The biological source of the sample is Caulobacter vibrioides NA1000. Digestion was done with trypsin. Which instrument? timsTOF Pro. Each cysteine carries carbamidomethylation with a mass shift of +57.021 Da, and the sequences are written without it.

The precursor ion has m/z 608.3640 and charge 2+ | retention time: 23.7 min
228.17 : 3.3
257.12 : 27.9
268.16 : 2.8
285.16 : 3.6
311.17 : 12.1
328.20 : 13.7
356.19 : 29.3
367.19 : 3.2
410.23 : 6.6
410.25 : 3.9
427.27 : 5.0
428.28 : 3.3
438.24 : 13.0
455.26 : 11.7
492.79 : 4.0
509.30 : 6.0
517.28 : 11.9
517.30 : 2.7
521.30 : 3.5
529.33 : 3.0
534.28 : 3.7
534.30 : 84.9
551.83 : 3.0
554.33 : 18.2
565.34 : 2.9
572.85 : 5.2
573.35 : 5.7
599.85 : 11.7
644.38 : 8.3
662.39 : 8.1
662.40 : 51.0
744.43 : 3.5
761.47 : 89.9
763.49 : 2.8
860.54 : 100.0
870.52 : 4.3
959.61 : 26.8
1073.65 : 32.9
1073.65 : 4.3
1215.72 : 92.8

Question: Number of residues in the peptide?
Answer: Number of residues: 11.

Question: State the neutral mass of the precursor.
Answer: A neutral mass of 1214.713 Da follows from (m/z − 1.00728) × 2.

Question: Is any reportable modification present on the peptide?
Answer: Nope.

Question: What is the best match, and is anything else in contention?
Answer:
- AANVVVKPYVR [99%]

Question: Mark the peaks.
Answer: 534.30 -> y4, 662.40 -> y5, 761.47 -> y6, 860.54 -> y7, 959.61 -> y8, 1073.65 -> y9, 572.85 -> y10++, 257.12 -> b3, 356.19 -> b4, 455.26 -> b5, 554.33 -> b6, 517.28 -> y4-NH3, 438.24 -> b5-NH3, 328.20 -> a4, 427.27 -> a5, 599.85 -> p-NH3++, 1215.72 -> p, 228.17 -> int VK, 285.16 -> int ANV, 573.35 -> y10++ isotope

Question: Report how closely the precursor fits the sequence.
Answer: theoretical_mz=608.3640; error=-0.1 ppm.